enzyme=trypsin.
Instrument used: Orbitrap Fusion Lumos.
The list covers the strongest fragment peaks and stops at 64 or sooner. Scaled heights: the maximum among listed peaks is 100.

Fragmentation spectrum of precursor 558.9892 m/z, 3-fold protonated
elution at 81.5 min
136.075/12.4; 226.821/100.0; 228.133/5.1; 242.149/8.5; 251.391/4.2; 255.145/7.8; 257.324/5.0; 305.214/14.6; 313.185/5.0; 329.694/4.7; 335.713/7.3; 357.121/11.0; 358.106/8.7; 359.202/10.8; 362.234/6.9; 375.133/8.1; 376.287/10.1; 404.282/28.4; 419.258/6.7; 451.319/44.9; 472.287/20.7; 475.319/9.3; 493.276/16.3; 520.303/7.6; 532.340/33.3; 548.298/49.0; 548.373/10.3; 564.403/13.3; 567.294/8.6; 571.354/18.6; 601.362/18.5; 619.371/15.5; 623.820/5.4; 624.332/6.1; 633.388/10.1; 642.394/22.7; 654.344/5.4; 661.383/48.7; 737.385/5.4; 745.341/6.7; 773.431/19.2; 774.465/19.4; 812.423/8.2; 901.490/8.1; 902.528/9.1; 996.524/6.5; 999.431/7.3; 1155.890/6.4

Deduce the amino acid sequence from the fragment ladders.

Precursor record: m/z 558.9892 | charge 3+ | neutral mass 1673.946 Da.

In the y series, reading runs from the C-terminus and begins at water plus a proton (19.018):
y? 359.202: +340.184 = an open gap
y? 472.287: +113.085 = L/I
y? 571.354: +99.067 = V
y? 642.394: +71.040 = A
y? 773.431: +131.037 = M
y? 901.490: +128.059 = Q
Beyond the last y ion, up to the whole peptide (MH+): 773.46 = an open gap

b ions in order from the N-terminus, measured from a proton (1.007):
b1 419.258: +418.251 = N with the terminal +304.21
b2 548.298: +129.040 = E
b3 661.383: +113.085 = L/I
b4 774.465: +113.082 = L/I
b5 902.528: +128.063 = Q

So far the sequence reads (+304.21)-NELLQMAVL[340.184 Da], with masses in place of the unread parts. L stands for leucine or isoleucine, which have the same mass.

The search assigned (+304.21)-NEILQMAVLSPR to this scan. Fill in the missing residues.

The gap of 340.184 is SPR, calculated 340.186.
Calculated mass 1673.946 Da; observed 1673.946 Da.

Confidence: 0.99
Peak annotations:
228.133,y4-NH3^2
255.145,y2-NH3
305.214,cleaved tag
313.185,y6-NH3^2
359.202,y3
419.258,b1
472.287,y4
520.303,a2
548.298,b2
571.354,y5
633.388,a3
642.394,y6
661.383,b3
773.431,y7
774.465,b4
901.490,y8
902.528,b5